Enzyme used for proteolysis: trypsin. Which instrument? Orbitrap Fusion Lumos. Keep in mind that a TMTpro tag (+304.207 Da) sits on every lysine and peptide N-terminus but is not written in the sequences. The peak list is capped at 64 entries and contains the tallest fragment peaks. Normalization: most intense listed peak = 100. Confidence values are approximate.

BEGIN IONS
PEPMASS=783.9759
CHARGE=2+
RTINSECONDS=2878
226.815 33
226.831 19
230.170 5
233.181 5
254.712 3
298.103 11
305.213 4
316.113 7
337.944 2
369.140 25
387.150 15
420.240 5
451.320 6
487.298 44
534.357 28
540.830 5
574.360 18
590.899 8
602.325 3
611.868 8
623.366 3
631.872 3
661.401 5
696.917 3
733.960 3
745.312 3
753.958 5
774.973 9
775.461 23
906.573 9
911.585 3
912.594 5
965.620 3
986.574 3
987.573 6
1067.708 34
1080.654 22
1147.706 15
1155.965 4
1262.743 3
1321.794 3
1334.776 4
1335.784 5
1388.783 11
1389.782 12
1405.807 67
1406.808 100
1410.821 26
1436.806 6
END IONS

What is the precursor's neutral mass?
M = (m/z − 1.00728) × 2 = 1565.937 Da.

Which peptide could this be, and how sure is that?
{"DLKDAAVAR": 0.98}

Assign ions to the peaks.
{"cleaved tag": 305.213, "b1": 420.240, "y5": 487.298, "b4++": 540.830, "y8++": 574.360, "y6": 602.325, "b6++": 611.868, "b7++": 661.401, "b8++": 696.917, "precursor-H2O++": 774.973, "precursor-NH3++": 775.461, "b3": 965.620, "b4": 1080.654, "y8": 1147.706, "b7": 1321.794}

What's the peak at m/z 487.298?
The peak at m/z 487.298 is the ion y5, which here means the last 5 residues (AAVAR), charge 1+.

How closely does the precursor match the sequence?
By calculation the m/z is 783.9766, which means an error of -0.9 ppm.

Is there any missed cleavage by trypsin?
missed=1; after K3.